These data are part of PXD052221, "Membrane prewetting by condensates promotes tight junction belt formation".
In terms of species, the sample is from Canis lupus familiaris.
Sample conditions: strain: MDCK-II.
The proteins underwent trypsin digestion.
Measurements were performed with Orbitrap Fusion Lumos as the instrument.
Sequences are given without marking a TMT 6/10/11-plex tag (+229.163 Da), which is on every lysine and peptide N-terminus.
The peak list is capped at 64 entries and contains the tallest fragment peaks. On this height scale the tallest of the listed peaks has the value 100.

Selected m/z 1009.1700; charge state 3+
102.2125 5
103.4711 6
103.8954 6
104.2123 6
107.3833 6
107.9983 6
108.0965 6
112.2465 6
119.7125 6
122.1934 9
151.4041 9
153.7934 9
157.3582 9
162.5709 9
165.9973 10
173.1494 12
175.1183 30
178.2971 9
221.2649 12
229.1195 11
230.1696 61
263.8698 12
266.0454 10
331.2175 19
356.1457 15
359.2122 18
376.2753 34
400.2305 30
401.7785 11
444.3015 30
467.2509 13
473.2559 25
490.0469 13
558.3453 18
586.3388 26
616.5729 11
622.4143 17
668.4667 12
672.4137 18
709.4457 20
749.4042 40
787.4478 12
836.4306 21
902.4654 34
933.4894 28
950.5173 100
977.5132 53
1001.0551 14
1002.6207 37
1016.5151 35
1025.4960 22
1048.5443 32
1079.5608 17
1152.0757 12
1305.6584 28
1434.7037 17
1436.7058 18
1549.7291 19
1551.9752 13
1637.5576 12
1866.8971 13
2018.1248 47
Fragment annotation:
- y1, 175.1183
- y3, 400.2305
- y8, 950.5173
- y9, 1079.5608
- y11, 1305.6584
- y12, 1434.7037
- y13, 1549.7291
- b1, 359.2122
- b2, 473.2559
- b3, 586.3388
- b4, 749.4042
- b6, 977.5132
- b7, 1048.5443
- y7-NH3, 836.4306
- y8-NH3, 933.4894
- y8-NH3(2+), 467.2509
- a1, 331.2175
- a3, 558.3453
- int. LD, 229.1195
- int. EPE, 356.1457
- cleaved tag, 230.1696
Proposed peptide: ENLYLDALSLDDEPEEPPAREPQR [0.99]
Elemental formula: C128[13C]4H206N33[15N]O47
Theoretical neutral mass: 3024.4879 Da
Matched intensity: 51%
Bonds covered: 13 of 23
Measured neutral mass: 3024.488 Da
Residues the ladder does not order: L5-D6, L8-D11, P14-E15, P17-E21, P22-Q23